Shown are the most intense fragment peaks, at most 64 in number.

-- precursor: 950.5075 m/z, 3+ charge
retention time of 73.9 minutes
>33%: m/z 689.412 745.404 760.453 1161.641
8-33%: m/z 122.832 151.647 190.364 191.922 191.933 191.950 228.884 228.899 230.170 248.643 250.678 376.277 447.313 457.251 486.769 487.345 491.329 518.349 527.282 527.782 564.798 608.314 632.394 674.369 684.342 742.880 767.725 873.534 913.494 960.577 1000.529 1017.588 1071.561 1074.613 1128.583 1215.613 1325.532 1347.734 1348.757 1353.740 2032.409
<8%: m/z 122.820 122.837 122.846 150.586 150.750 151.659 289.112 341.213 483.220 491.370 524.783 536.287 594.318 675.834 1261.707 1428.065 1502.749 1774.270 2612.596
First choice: [+229.1629]-AASSQAPASAGSSTVSVSGGSIAGNAAK[+229.1629]
Confidence in the match: 99%
Next best: none in contention
Modified residues: a TMT 6/10/11-plex tag on the N-terminus and a TMT 6/10/11-plex tag on K28
Molecular formula: C112[13C]8H203N33[15N]2O44
Calculated monoisotopic mass: 2848.4932 Da
Intensity explained: 52%
Backbone bonds with an ion: 19 of 27
Matched peaks: y(1) 376.277; y(2) 447.313; y(3) 518.349; y(4) 632.394; y(5) 689.412; y(6) 760.453; y(7) 873.534; y(8) 960.577; y(9) 1017.588; y(10) 1074.613; y(11) 1161.641; y(13) 1347.734; b(5) 674.369; b(6) 745.404; b(8) 913.494; b(9) 1000.529; b(10) 1071.561; b(11) 1128.583; b(12) 1215.613; b(15) 1502.749; int SGGS 289.112; intact tag 230.170

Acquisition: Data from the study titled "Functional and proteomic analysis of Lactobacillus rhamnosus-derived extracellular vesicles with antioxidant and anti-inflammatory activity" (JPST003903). The sample derives from Lacticaseibacillus rhamnosus. The sample: strain: BS-Pro-8 (KCTC 15876BP); material: bacterial vesicles (extracellular vesicles and cell-derived vesicles, pooled); method: TMT 6-plex, nano-LC C18, Orbitrap Exploris 480; tmt channels: extracellular vesicles and cell-derived vesicles. The sample was digested using trypsin. Fragmentation mode: HCD.